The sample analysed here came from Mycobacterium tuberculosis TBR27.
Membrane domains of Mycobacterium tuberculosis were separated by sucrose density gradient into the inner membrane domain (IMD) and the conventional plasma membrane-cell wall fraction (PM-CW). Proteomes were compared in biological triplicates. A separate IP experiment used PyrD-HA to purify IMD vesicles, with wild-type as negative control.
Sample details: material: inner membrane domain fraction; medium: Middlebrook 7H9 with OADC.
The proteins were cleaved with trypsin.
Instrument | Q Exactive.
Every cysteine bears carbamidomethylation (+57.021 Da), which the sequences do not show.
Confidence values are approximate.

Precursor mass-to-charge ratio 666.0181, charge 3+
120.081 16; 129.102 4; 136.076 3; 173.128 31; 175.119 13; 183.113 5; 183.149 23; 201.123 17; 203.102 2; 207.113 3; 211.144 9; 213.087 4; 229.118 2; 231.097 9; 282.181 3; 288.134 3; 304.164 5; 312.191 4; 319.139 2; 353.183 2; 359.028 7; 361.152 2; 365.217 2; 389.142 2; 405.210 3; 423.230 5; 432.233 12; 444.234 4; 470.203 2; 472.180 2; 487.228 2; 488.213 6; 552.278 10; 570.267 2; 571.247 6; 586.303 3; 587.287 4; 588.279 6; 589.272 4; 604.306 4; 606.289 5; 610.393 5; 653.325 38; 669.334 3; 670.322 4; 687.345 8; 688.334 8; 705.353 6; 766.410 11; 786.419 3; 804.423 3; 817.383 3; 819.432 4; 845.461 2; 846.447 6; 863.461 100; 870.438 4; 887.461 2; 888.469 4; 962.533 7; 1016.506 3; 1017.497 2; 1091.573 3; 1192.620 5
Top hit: TVSNGFVVTEVPITFTER
Conf.: high
Modified residues: none
Calculated monoisotopic mass: 1995.0313 Da
Precursor error: +0.6 ppm
Matched intensity: 80%
Bonds covered: 13 of 17
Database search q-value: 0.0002
From protein: Bifunctional apolipoprotein N-acyltransferase/polyprenol monophosphomannose synthase (ppm1, O53493)
Location: 800-817
Protein's organism: Mycobacterium tuberculosis
Explained peaks: immonium F at 120.081, a2+ at 173.128, y1+ at 175.119, b2-H2O+ at 183.113, internal-PI-CO at 183.149, b2+ at 201.123, internal-TE-CO at 203.102, internal-PI at 211.144, internal-TE-H2O at 213.087, internal-EV at 229.118, internal-TE at 231.097, y2+ at 304.164, internal-PIT at 312.191, internal-NGF at 319.139, y3+ at 405.210, y7-H2O++ at 423.230, y7++ at 432.233, y4+ at 552.278, b6-H2O+ at 588.279, b6-H2O+ isotope at 589.272, b6+ at 606.289, y5+ at 653.325, b7-H2O+ at 687.345, b7-NH3+ at 688.334, b7+ at 705.353, y6+ at 766.410, b8-H2O+ at 786.419, b8+ at 804.423, y7+ at 863.461, b9-H2O+ at 887.461, y8+ at 962.533, b10-H2O+ at 1016.506, b10-NH3+ at 1017.497, y9+ at 1091.573, y10+ at 1192.620